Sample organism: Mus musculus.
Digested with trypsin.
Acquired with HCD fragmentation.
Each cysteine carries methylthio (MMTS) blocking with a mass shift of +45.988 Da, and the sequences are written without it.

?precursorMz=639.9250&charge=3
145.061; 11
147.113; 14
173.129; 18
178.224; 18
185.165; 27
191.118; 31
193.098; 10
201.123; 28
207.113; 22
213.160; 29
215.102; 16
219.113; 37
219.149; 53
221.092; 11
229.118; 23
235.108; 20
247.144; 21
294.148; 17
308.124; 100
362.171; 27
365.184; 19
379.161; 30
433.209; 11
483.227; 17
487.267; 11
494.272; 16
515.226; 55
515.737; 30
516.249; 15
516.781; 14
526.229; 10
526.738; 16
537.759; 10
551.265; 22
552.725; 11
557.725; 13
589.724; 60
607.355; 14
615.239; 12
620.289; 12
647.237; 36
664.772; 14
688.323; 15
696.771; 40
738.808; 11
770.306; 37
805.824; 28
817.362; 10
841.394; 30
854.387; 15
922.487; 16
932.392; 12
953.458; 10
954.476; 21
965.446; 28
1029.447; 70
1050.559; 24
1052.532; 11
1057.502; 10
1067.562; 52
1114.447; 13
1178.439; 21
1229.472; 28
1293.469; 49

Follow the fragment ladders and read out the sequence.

With m/z 639.9250 and charge 3+, the precursor has a neutral mass of 1916.753 Da.

y series, read from the C-terminus, beginning at water plus a proton (19.018):
y1 147.113: +128.095 = K
y2 294.148: +147.035 = M(+15.99)
y3 365.184: +71.036 = A
y4 551.265: +186.081 = W
y5 688.323: +137.058 = H
y6 817.362: +129.039 = E
y7 932.392: +115.030 = D
y8 1029.447: +97.055 = P
y9 1178.439: +148.992 = C(+45.99)
y10 1293.469: +115.030 = D
Last y -> MH+ (whole peptide): 624.29 = a gap, not read here

The b-ion series, read from the N-terminus, with a start of 1.007 (one proton):
b2 145.061: +144.054 = a gap that may be G + S (this step gives no order)
b3 308.124: +163.063 = Y
b4 379.161: +71.037 = A
b5 526.229: +147.068 = F

Between the cleavages of b 526.229 and y 1293.469, by the precursor mass: 99.07 = V

Result: [gap 144.054]YAFVDCPDEHWAM(+15.99)K, incomplete where a mass is shown.

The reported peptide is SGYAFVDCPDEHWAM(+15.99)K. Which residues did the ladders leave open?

SG weighs 144.053, for the gap of 144.054.
Whole peptide: calculated 1916.753 Da, measured 1916.753.

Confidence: firm, 99%
Identified fragments: y1+ 147.113, y2+ 294.148, y3+ 365.184, y4+ 551.265, y5+ 688.323, y6+ 817.362, y7+ 932.392, y8+ 1029.447, y8++ 515.226, y9+ 1178.439, y9++ 589.724, y10+ 1293.469, y10++ 647.237, y11++ 696.771, y12++ 770.306, y13++ 805.824, b2+ 145.061, b3+ 308.124, b4+ 379.161, b5+ 526.229, y4-CH4SO+ 487.267, y8-CH4SO+ 965.446, y8-CH4SO++ 483.227, y9-CH4SO+ 1114.447, y9-CH4SO++ 557.725, y10-CH4SO+ 1229.472, y10-CH4SO++ 615.239, y11-CH4SO++ 664.772, internal AF-CO 191.118, internal GY-CO 193.098, internal YA-CO 207.113, internal VD 215.102, internal AF 219.113, internal FV-CO 219.149, internal GY 221.092, internal YA 235.108, internal FV 247.144, internal FVD 362.171, internal AFVD 433.209